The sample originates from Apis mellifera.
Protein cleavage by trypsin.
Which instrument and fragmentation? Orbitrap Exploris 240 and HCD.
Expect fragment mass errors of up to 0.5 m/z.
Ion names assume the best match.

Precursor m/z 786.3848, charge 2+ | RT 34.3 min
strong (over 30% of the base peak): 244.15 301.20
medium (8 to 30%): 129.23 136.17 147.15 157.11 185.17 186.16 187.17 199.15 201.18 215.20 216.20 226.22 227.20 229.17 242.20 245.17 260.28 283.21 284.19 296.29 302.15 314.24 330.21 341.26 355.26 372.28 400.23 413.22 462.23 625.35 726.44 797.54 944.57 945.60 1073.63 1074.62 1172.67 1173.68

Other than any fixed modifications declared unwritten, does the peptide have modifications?
The answer is no.

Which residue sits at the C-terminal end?
It is lysine (K).

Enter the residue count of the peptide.
It contains 14 residues.

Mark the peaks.
b2 = 244.15, b3 = 301.20, a2 = 216.20, y10 = 1172.67, b2-H2O = 226.22, immonium Y = 136.17, y2 = 260.28, y4 = 462.23, y9 = 1073.63, y1-H2O = 129.23, b4 = 400.23, y10 isotope = 1173.68, b3-NH3 = 284.19, a4 = 372.28, b3-H2O = 283.21, y8 = 944.57, y6 = 726.44, y5 = 625.35, y1 = 147.15, y7 = 797.54, y2-H2O = 242.20, y9 isotope = 1074.62, y8 isotope = 945.60

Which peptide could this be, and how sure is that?
  NEGVVEFATYSDLK, 0.99

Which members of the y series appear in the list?
y1, y2, y4, y5, y6, y7, y8, y9 and y10.

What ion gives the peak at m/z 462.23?
Ion y4 is the peak at m/z 462.23: the last 4 residues (SDLK), charge 1+.

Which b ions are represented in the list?
b2, b3 and b4.

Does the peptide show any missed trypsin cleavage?
No.